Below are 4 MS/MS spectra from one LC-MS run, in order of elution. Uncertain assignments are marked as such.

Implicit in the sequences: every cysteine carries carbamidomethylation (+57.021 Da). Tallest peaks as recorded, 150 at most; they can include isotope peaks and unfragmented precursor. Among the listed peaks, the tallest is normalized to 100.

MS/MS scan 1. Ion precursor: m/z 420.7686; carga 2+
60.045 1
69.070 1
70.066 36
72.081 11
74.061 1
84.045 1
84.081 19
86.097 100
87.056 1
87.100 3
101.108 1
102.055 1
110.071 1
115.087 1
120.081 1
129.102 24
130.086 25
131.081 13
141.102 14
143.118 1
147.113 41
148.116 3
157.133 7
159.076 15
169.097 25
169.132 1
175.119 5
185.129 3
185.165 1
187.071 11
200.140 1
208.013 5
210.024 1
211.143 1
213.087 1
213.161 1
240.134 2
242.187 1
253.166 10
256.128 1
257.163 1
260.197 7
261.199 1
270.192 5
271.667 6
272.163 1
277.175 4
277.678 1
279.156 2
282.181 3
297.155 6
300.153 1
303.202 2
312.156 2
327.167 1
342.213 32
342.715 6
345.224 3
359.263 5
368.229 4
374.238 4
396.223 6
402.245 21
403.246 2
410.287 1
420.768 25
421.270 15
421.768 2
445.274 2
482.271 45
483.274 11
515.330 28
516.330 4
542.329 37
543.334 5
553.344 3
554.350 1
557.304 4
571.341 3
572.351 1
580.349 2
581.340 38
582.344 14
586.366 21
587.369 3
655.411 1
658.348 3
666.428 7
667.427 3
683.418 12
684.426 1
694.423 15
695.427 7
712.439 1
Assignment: KAGPLGGLK
Assignment confidence: 35%
Other contenders: LRPDVLK (10%); none of these (55%)
More than one sequence is compatible with the scan.
Fragment annotation for the first candidate: 70.07: imm P, 84.08: imm K-NH3, 86.10: imm L/I, 87.10: imm L/I isotope, 101.11: a_1, 129.10: y_1-H2O, 130.09: y_1-NH3, 147.11: y_1, 148.12: y_1 isotope, 169.10: b_4-NH3++, 200.14: b_2, 211.14: PL internal, 240.13: b_3-NH3, 242.19: y_2-H2O, 257.16: b_3, 260.20: y_2, 261.20: y_2 isotope, 374.24: y_4, 420.77: prec++, 421.27: prec++ isotope, 421.77: prec++ 2nd isotope, 553.34: a_7, 554.35: a_7 isotope, 581.34: b_7, 582.34: b_7 isotope, 666.43: a_8, 667.43: a_8 isotope, 694.42: b_8, 695.43: b_8 isotope, 712.44: y_8

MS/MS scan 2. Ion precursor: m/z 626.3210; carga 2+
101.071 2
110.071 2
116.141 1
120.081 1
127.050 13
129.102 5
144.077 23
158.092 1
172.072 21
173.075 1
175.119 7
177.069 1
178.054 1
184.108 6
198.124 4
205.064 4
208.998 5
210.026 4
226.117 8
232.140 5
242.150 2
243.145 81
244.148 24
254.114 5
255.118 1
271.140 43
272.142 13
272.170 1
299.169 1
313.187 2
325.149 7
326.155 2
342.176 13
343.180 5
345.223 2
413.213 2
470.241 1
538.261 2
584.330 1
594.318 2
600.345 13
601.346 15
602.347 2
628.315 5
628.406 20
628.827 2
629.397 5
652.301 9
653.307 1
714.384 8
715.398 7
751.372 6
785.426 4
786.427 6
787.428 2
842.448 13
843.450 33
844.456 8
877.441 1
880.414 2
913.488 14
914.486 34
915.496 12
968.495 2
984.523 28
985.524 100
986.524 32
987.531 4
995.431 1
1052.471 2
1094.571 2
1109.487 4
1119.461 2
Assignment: no peptide assigned

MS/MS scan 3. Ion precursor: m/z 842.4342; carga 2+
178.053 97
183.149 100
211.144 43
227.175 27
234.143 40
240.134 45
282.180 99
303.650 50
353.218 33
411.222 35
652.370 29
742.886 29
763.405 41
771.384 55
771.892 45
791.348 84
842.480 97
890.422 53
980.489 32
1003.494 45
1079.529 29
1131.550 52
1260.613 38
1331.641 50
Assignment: unidentified

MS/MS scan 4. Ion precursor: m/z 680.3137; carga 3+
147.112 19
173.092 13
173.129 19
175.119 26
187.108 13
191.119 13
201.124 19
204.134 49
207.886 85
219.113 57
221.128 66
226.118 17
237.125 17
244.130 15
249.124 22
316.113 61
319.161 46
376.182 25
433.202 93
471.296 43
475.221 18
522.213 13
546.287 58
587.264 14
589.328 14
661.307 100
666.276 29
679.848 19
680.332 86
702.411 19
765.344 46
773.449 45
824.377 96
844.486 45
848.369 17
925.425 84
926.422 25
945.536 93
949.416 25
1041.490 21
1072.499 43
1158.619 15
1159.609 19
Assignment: not identified

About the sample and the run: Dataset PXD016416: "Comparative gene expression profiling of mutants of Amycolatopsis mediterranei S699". Species of origin: Amycolatopsis mediterranei S699. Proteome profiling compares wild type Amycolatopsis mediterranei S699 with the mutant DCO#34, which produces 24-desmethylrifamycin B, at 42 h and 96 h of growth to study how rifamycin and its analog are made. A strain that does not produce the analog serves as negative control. Cells lysed in SDS/DTT buffer with heat-freeze cycles and bead beating, acetone/TCA precipitation, trypsin digestion (in-solution or in-gel), nanoLC C18 reversed-phase with data-dependent MS/MS on an Orbitrap. Experimental condition: material: cells. Digestion of the proteins employed trypsin. MS used: Q Exactive.